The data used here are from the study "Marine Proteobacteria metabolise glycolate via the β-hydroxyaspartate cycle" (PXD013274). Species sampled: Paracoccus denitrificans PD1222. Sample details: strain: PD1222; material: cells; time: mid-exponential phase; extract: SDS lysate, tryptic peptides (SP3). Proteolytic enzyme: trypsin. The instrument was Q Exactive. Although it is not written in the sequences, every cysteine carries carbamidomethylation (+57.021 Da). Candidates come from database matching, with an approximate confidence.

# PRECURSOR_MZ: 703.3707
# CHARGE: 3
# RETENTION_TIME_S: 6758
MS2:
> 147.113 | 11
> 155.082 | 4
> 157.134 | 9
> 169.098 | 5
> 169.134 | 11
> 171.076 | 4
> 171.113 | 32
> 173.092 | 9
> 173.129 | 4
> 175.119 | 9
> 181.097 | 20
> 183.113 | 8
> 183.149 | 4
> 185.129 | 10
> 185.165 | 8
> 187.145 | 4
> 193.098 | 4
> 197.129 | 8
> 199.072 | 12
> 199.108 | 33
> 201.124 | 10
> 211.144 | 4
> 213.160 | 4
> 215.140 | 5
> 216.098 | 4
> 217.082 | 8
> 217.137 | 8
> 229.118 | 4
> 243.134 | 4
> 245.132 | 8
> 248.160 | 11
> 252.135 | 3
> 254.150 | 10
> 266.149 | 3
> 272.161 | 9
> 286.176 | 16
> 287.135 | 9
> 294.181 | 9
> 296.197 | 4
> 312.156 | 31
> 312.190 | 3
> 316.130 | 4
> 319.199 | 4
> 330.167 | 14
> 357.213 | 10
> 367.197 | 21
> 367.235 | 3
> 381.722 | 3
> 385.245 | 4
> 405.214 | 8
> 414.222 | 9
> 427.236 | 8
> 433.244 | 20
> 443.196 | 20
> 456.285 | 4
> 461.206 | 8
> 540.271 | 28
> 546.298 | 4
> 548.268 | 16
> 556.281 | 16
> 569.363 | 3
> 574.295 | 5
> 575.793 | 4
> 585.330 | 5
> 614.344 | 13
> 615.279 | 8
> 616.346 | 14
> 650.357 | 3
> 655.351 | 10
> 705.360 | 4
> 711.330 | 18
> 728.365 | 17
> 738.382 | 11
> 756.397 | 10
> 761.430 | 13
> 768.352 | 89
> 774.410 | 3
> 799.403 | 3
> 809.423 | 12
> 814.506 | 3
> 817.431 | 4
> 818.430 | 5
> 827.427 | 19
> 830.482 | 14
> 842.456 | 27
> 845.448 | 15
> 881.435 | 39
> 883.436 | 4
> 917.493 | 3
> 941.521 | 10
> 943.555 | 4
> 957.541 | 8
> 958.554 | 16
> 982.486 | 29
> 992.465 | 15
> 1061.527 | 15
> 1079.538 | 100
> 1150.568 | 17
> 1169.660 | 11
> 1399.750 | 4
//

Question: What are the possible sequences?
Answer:
#1 ESLMLVTALAPTIGYDNATK (confidence 99%)

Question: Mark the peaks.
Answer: [(147.113, "y1"), (248.160, "y2"), (319.199, "y3"), (433.244, "y4"), (548.268, "y5"), (711.330, "y6"), (768.352, "y7"), (881.435, "y8"), (982.486, "y9"), (1079.538, "y10"), (540.271, "y10 2+"), (1150.568, "y11"), (575.793, "y11 2+"), (217.082, "b2"), (330.167, "b3"), (461.206, "b4"), (574.295, "b5"), (774.410, "b7"), (845.448, "b8"), (1061.527, "y10-H2O"), (199.072, "b2-H2O"), (312.156, "b3-H2O"), (443.196, "b4-H2O"), (556.281, "b5-H2O"), (655.351, "b6-H2O"), (756.397, "b7-H2O"), (827.427, "b8-H2O"), (546.298, "a5"), (155.082, "TA-H2O internal"), (157.134, "AL-CO internal"), (169.098, "AP internal"), (171.113, "IG internal"), (173.092, "TA internal"), (173.129, "SL-CO internal"), (181.097, "PT-H2O internal"), (183.113, "SL-H2O internal"), (185.129, "AL internal"), (185.165, "LV-CO internal"), (187.145, "TI-CO internal"), (197.129, "TI-H2O internal"), (199.108, "PT internal"), (201.124, "SL internal"), (213.160, "LV internal"), (215.140, "TI internal"), (217.137, "LM-CO internal"), (245.132, "LM internal"), (254.150, "VTA-H2O internal"), (272.161, "VTA internal"), (286.176, "TAL internal"), (287.135, "NAT internal"), (294.181, "PTI-H2O internal"), (312.190, "PTI internal"), (357.213, "TALA internal"), (385.245, "LVTA internal")]